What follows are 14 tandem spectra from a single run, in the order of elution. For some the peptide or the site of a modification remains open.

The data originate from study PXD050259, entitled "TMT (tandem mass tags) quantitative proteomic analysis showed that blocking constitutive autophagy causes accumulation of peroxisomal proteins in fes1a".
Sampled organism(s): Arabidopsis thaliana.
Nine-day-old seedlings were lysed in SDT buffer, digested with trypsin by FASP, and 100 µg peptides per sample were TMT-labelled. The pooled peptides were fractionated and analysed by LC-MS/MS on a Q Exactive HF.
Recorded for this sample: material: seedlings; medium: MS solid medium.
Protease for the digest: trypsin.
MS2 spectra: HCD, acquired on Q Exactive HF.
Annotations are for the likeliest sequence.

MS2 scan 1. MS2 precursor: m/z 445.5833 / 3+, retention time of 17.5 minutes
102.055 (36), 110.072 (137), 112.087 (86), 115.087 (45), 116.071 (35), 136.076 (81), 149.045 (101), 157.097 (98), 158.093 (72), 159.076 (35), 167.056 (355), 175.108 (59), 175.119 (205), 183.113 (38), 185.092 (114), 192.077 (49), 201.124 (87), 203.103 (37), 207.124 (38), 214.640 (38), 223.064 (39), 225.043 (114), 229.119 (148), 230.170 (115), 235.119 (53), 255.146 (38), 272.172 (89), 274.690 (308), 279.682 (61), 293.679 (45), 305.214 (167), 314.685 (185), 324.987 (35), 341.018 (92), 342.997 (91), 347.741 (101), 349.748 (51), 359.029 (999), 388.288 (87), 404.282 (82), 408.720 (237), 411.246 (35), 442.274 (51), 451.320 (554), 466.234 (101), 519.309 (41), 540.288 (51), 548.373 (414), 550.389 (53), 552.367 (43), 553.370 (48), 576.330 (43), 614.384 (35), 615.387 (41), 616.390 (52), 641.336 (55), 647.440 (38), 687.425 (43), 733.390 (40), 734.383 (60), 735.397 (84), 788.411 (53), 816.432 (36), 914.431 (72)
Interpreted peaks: 102.06 imm. E; 112.09 imm. R-NH3; 158.09 y1-NH3; 175.12 y1; 214.64 y3^2+; 255.15 y2-NH3; 272.17 y2; 305.21 intact tag; 404.28 b1; 408.72 y7^2+; 411.25 y3-NH3; 466.23 y8^2+; 519.31 b2; 540.29 y4-NH3; 576.33 b3; 641.34 y5-NH3; 816.43 y7; 914.43 y8-NH3
Match: (tmtpro)-VN(deam)GTTERPR (very strong)
Mass error: +0.5 ppm | Bond coverage: 6 of 8 | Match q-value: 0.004

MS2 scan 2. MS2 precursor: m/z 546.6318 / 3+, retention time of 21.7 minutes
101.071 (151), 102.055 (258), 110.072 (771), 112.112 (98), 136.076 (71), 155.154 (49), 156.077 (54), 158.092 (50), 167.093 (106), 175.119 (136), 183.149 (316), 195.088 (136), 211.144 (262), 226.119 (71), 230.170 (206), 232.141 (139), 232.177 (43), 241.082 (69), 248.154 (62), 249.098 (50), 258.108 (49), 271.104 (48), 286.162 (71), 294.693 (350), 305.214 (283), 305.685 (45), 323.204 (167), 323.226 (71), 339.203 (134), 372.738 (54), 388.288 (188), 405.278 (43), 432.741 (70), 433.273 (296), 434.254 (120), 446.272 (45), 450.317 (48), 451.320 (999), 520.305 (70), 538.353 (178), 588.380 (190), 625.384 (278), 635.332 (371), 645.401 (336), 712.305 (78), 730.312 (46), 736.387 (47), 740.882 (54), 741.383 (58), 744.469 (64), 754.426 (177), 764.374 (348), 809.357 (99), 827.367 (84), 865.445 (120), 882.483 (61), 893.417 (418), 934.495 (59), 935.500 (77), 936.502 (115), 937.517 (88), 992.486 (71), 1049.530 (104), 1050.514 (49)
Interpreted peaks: 101.07 imm. Q; 102.06 imm. E; 110.07 imm. H; 167.09 int GH-CO; 195.09 int GH; 294.69 y2^2+; 305.21 intact tag; 323.20 y3^2+; 372.74 y4^2+; 405.28 a1; 433.27 b1; 451.32 y1; 520.31 b2; 588.38 y2; 635.33 b3; 645.40 y3; 744.47 y4; 764.37 b4; 893.42 b5; 992.49 b6
Match: (tmtpro)-QSDEEVGHK(tmtpro) isolated at M+1 (very strong)
Bond coverage: 8 of 8 | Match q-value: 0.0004

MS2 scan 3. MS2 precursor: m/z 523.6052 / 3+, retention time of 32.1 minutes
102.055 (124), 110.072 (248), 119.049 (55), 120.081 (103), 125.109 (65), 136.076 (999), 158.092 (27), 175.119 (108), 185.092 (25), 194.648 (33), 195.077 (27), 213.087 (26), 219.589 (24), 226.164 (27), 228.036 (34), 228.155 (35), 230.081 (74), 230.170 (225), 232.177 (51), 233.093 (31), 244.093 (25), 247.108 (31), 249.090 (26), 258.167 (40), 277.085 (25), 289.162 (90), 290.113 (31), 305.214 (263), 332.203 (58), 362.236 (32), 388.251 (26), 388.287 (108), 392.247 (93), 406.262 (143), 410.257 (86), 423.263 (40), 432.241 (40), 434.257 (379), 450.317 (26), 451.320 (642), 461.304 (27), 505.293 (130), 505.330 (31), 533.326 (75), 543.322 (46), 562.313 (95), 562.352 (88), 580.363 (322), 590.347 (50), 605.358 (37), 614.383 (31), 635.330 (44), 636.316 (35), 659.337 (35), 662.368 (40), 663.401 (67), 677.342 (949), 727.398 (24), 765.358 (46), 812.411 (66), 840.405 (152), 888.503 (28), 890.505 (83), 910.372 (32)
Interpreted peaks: 102.06 imm. E; 136.08 imm. Y; 226.16 y1^2+; 244.09 int AGD; 249.09 int M(ox)E-CO; 277.09 int M(ox)E; 305.21 intact tag; 406.26 a1; 434.26 b1; 451.32 y1; 505.29 b2; 562.31 b3; 562.35 y2-H2O; 580.36 y2; 659.34 b4-H2O; 663.40 y3-CH4SO; 677.34 b4; 727.40 y3; 812.41 a5; 840.41 b5
Match: (tmtpro)-EAGDYM(ox)EK(tmtpro) isolated at M+2 (very strong)
Bond coverage: 7 of 7 | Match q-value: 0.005

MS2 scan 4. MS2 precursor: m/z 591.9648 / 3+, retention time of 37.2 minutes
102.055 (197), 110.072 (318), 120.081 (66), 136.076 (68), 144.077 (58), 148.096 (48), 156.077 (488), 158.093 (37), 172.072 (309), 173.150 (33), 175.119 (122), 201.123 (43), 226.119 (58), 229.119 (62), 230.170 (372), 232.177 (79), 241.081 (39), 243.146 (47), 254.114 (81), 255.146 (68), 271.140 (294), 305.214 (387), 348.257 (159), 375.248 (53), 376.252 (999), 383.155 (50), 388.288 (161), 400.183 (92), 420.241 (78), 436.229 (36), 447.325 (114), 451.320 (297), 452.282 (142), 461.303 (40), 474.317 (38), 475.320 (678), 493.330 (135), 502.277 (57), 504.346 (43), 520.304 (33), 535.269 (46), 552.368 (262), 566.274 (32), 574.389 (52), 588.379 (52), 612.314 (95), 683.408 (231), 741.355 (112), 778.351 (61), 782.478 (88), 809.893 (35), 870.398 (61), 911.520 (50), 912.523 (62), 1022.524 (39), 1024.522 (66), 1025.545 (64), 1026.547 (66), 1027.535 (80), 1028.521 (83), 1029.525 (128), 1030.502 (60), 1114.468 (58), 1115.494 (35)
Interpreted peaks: 102.06 imm. E; 110.07 imm. H; 120.08 imm. F; 156.08 y1; 305.21 intact tag; 452.28 b1; 588.38 y2; 612.31 b2; 741.36 b3; 870.40 b4; 1114.47 b6
Match: (tmtpro)-FC(cam)EEEDAK(tmtpro)H isolated at M+1 (very strong)
Bond coverage: 7 of 8 | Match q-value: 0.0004

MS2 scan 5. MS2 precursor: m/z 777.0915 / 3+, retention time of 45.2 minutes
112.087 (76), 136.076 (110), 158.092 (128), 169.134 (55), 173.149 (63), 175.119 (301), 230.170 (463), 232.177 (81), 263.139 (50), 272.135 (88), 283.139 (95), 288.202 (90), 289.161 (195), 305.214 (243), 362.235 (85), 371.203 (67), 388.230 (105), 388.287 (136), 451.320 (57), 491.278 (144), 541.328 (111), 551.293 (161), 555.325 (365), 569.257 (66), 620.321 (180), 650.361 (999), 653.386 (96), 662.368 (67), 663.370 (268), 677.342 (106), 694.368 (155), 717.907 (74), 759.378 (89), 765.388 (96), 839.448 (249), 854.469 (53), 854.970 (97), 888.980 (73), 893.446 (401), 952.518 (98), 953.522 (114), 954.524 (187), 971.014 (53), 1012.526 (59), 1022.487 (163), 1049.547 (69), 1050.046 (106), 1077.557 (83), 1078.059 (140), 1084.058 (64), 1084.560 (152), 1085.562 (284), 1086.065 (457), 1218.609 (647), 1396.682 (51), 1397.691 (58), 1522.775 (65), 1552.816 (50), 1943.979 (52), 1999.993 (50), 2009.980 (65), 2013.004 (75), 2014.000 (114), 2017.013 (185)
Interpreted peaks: 112.09 imm. R-NH3; 136.08 imm. Y; 158.09 y1-NH3; 175.12 y1; 263.14 int VY; 272.14 y3-NH3; 289.16 y3; 305.21 intact tag; 362.24 b1; 371.20 y4-NH3; 388.23 y4; 491.28 b2; 551.29 y5; 555.33 b5^2+; 569.26 int PVEGAD; 620.32 b3; 650.36 y6; 653.39 b7^2+; 677.34 b4; 717.91 b8^2+; 765.39 y7; 839.45 b11^2+; 854.47 y14^2+; 854.97 y14^2+ 13C; 888.98 b12^2+; 893.45 y9; 1022.49 y10; 1218.61 y12
Match: (tmtpro)-GEEGK(tmtpro)PVEGADVYVGGR isolated at M+2 (very strong)
Bond coverage: 13 of 16 | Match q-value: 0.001

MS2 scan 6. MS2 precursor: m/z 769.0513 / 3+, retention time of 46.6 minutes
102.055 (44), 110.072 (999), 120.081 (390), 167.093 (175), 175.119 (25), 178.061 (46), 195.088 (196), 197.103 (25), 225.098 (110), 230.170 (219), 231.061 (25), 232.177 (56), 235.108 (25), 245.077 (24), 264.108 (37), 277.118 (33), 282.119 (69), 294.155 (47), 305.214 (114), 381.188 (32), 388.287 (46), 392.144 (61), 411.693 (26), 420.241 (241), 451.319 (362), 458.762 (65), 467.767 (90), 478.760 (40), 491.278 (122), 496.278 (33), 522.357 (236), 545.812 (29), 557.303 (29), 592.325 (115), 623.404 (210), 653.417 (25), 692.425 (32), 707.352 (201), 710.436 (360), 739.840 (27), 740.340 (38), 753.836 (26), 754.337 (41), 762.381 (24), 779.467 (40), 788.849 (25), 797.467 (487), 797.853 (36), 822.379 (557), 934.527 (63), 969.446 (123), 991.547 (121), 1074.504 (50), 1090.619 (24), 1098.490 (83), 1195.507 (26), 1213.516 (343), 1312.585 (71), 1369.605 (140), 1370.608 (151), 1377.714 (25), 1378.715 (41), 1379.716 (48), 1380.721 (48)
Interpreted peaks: 102.06 imm. E; 110.07 imm. H; 120.08 imm. F; 167.09 int GH-CO; 195.09 int GH; 197.10 int HS-CO; 225.10 int HS; 231.06 int DD; 245.08 int ED; 264.11 int GHS-H2O; 277.12 int FE; 282.12 int GHS; 294.16 int VGH; 305.21 intact tag; 381.19 int VGHS; 392.14 int DFE; 420.24 b1; 451.32 y1; 458.76 y6-H2O^2+; 467.77 y6^2+; 491.28 b2; 496.28 y7^2+; 522.36 y2; 545.81 y8^2+; 592.33 b3; 623.40 y3; 692.43 y4-H2O; 707.35 b4; 710.44 y4; 753.84 b11^2+; 754.34 b11^2+ 13C; 762.38 precursor-H2O^3+; 797.47 y5; 822.38 b5; 934.53 y6; 969.45 b6; 991.55 y7; 1090.62 y8; 1098.49 b7; 1195.51 b8-H2O; 1213.52 b8; 1312.59 b9; 1369.61 b10; 1370.61 b10 13C
Match: (tmtpro)-DATDDFEDVGHSSTAK(tmtpro) isolated at M+2 (very strong)
Bond coverage: 15 of 15 | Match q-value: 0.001 | From protein: Cytochrome B5 isoform D (CYTB5-D, Q9ZWT2) | Position in protein: 54-69

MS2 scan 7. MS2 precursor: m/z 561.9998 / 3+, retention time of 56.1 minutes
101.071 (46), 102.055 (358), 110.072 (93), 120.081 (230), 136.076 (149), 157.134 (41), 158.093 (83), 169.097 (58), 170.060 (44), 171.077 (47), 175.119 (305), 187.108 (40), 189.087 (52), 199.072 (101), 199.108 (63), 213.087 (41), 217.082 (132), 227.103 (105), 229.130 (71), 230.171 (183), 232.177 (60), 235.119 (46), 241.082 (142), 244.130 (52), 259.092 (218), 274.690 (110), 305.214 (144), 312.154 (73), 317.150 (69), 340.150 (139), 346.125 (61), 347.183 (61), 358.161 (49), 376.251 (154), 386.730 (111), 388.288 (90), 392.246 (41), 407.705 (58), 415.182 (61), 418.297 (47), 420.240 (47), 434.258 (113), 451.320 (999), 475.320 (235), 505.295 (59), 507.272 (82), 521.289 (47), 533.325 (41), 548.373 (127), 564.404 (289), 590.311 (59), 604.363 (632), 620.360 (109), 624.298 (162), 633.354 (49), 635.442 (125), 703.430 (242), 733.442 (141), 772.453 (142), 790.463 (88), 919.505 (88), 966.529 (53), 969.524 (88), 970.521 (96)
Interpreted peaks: 102.06 imm. E; 305.21 intact tag; 346.13 int SEE; 376.25 b1; 451.32 y1; 475.32 b2; 564.40 y2; 604.36 b3; 635.44 y3; 703.43 b4; 772.45 b5-H2O; 790.46 b5; 919.51 b6
Match: (tmtpro)-AVEVSEEAIK(tmtpro) isolated at M+1 (very strong)
Bond coverage: 9 of 9 | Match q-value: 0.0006

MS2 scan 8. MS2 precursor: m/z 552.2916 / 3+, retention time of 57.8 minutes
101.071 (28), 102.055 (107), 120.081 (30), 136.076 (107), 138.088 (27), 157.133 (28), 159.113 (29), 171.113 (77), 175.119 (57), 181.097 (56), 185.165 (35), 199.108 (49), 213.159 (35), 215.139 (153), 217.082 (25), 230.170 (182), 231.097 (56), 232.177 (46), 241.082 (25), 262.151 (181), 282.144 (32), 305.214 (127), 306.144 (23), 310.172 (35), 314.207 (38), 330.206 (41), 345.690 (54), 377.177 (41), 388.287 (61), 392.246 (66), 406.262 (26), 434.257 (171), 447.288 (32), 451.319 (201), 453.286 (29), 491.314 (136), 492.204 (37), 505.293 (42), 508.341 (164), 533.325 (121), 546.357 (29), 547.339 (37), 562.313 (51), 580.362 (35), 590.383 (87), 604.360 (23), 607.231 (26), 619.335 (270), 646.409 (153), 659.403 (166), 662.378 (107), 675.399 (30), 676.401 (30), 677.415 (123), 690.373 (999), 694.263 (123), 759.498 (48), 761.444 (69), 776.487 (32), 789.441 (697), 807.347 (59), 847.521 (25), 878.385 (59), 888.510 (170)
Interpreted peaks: 175.12 y1; 262.15 y2; 305.21 intact tag; 377.18 y3; 392.25 b1; 491.31 b2; 492.20 y4; 590.38 b3; 607.23 y5; 659.40 b4-H2O; 677.42 b4; 694.26 y6; 776.49 b5; 807.35 y7; 847.52 b6; 878.39 y8
Match: (tmtpro)-SVVSVALSDDDSR isolated at M+1 (very strong)
Bond coverage: 12 of 12 | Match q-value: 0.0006

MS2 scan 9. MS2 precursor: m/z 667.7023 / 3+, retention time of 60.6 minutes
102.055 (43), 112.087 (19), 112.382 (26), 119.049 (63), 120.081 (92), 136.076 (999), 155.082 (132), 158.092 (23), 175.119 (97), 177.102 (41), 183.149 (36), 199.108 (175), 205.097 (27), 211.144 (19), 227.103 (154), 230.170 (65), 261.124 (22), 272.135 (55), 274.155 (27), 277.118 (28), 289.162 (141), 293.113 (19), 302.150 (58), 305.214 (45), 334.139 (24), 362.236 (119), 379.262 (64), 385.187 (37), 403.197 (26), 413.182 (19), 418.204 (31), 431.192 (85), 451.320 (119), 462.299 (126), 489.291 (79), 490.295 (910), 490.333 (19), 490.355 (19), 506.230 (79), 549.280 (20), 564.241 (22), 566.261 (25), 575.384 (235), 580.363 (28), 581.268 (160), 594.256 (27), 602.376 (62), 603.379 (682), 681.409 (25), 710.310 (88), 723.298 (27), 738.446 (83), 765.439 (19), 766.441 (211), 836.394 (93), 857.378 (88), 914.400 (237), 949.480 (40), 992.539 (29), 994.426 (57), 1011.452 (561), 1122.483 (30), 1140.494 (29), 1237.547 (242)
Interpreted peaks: 102.06 imm. E; 305.21 intact tag; 451.32 y1; 549.28 b2; 580.36 y2; 681.41 y3; 836.39 b5; 949.48 b6
Match: (tmtpro)-EDASEIIQQTEK(tmtpro) isolated at M+2 (weak)

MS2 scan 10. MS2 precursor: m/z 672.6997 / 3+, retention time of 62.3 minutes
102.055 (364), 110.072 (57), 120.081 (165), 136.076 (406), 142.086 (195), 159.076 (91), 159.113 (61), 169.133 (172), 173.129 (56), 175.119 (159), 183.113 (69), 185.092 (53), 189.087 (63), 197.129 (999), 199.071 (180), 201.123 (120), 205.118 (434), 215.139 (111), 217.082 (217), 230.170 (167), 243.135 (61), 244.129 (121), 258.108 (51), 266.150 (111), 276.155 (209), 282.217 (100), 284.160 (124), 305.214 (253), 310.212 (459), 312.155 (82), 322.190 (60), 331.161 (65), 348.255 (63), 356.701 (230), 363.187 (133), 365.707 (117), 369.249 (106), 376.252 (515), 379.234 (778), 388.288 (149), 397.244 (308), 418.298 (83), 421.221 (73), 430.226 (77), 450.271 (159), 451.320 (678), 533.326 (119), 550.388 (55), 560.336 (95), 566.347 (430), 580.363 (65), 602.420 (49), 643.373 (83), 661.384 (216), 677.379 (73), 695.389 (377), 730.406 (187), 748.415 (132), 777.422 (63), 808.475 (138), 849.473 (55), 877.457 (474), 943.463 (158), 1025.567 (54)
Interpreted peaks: 102.06 imm. E; 305.21 intact tag; 348.26 a1; 376.25 b1; 451.32 y1; 560.34 b3; 566.35 y2; 643.37 b4-H2O; 661.38 b4; 677.38 y3-H2O; 695.39 y3; 730.41 b5-H2O; 748.42 b5; 808.48 y4; 877.46 b6
Match: (tmtpro)-APSTSEISEIEDK(tmtpro) isolated at M+2 (very strong)
Bond coverage: 9 of 12 | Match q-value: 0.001

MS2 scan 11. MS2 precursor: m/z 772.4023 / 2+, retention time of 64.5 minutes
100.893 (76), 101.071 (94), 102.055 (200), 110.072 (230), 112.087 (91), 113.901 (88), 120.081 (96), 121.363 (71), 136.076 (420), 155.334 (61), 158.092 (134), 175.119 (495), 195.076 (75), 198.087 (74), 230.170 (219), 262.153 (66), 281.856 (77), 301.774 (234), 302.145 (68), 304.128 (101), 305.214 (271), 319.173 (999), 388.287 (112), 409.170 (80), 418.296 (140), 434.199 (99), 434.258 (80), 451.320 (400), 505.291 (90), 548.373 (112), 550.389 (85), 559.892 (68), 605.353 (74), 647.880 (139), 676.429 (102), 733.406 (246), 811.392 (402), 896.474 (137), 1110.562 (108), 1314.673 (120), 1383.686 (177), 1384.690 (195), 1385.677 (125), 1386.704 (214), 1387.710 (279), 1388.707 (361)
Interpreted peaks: 102.06 imm. E; 112.09 imm. R-NH3; 136.08 imm. Y; 158.09 y1-NH3; 175.12 y1; 262.15 y2; 302.15 y3-NH3; 305.21 intact tag; 319.17 y3; 434.20 y4; 434.26 b1; 505.29 b2; 733.41 b4; 811.39 y7; 896.47 b5; 1110.56 y10
Match: (tmtpro)-EALDYITN(deam)GSR (very strong)
Mass error: +3.2 ppm | Bond coverage: 8 of 10 | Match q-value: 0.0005

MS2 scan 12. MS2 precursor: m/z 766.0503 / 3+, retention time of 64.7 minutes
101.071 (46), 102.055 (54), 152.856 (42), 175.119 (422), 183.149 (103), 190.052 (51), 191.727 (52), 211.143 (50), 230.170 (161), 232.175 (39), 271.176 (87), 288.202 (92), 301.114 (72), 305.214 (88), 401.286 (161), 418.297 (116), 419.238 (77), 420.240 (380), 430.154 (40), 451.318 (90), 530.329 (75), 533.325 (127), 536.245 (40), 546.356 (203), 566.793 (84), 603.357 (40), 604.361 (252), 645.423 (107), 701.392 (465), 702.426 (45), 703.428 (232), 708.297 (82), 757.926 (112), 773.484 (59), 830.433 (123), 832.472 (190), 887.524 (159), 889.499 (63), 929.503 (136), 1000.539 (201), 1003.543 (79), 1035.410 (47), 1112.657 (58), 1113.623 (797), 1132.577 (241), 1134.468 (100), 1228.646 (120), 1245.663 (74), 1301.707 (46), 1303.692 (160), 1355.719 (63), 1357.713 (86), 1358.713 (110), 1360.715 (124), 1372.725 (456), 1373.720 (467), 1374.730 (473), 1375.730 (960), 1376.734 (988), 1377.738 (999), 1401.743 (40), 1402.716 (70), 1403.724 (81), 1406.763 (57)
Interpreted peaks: 101.07 imm. Q; 102.06 imm. E; 175.12 y1; 305.21 intact tag; 418.30 b1; 536.25 y4; 546.36 b2; 645.42 b3; 708.30 y6; 773.48 b4; 887.52 b5; 1134.47 y10-CH4SO
Match: (tmtpro)-IQVQNPIVEM(ox)DGDEMTR isolated at M+1 (moderate)

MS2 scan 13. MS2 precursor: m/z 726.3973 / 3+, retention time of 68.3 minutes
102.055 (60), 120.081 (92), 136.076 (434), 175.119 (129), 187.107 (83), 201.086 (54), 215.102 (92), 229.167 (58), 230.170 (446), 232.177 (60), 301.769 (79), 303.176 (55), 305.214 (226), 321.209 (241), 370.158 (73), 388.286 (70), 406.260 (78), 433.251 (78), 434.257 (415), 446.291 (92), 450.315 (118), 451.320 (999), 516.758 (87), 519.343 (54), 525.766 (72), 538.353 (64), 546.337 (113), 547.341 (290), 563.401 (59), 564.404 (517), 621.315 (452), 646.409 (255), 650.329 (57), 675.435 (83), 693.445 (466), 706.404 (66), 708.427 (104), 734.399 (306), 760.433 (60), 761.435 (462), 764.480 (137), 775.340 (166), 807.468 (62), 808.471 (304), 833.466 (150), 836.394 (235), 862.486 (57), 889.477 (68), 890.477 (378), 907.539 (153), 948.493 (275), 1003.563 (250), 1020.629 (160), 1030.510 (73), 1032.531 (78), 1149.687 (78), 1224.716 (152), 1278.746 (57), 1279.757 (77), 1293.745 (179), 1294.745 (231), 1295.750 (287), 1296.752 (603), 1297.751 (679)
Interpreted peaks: 102.06 imm. E; 136.08 imm. Y; 305.21 intact tag; 451.32 y1; 564.40 y2; 621.32 b3; 675.44 y3-H2O; 693.45 y3; 706.40 a4; 734.40 b4; 764.48 y4; 833.47 b5; 948.49 b6
Match: (tmtpro)-DSNIVDVNSYAELK(tmtpro) isolated at M+2 (moderate) or (tmtpro)-DSNIVDVN(deam)SYAELK(tmtpro) isolated at M+1 (very weak)

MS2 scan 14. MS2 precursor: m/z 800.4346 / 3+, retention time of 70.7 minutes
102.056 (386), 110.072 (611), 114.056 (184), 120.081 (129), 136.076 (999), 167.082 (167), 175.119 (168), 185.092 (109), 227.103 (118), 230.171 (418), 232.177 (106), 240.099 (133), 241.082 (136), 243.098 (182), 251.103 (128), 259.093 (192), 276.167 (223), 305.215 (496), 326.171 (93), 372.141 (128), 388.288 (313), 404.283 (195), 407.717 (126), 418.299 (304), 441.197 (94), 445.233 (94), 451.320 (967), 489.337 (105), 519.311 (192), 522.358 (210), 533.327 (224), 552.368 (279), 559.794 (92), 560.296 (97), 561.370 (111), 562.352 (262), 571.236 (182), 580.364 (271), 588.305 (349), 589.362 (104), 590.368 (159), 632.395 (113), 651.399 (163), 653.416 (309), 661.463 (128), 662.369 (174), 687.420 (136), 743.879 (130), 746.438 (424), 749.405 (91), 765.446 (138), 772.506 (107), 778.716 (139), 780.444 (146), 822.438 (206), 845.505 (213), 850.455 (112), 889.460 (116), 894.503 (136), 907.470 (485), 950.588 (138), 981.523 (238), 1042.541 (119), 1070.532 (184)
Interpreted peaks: 102.06 imm. E; 110.07 imm. H; 120.08 imm. F; 305.22 intact tag; 418.30 b1; 451.32 y1; 489.34 b2; 522.36 y2; 559.79 b7^2+; 560.30 b7^2+ 13C; 588.31 b8^2+; 651.40 y3; 743.88 b11-H2O^2+; 765.45 b4; 780.44 y4; 981.52 b6
Match: (tmtpro)-LAFEESHGVETLEEAK(tmtpro) isolated at M+2 (very strong)
Bond coverage: 10 of 15 | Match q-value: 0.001